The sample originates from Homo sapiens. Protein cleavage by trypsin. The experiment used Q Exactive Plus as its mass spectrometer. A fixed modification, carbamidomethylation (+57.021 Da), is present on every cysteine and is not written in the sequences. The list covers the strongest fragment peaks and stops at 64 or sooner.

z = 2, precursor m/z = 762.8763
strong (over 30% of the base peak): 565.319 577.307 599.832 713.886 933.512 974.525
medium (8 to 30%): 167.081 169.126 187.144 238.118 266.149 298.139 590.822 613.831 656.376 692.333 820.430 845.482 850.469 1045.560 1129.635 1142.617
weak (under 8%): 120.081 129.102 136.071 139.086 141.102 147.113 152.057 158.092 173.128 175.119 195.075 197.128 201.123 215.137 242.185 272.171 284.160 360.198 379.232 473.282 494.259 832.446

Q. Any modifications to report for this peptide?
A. Affirmative: phosphorylation on S3.

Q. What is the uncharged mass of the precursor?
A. The value is 1523.738 Da, the product of (m/z − 1.00728) and 2.

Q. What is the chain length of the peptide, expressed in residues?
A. A total of 13 residues.

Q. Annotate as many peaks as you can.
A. y1 +R at 175.119, y5 at 577.307, y6 +D at 692.333, y7 +K at 820.430, y8 +L at 933.512, y10 +PV at 1129.635, y10++ at 565.319, y1-NH3 at 158.092, y11-H3PO4++ at 599.832, y12-H3PO4++ at 656.376, b3-H3PO4 at 298.139, b5-H3PO4 at 494.259, b8-H3PO4 at 850.469, a2 at 201.123, precursor-H3PO4++ at 713.886, PV internal at 197.128, LK internal at 242.185, F immonium at 120.081

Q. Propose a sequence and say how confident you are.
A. DIS[Phospho]PVLKDPASFR
Conf.: very high, 99%

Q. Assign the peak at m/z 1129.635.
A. m/z 1129.635 = y10; the last 10 residues (PVLKDPASFR), charge 1+.

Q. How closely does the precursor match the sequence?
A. Compared with the calculated m/z (762.8765), the error amounts to -0.3 ppm.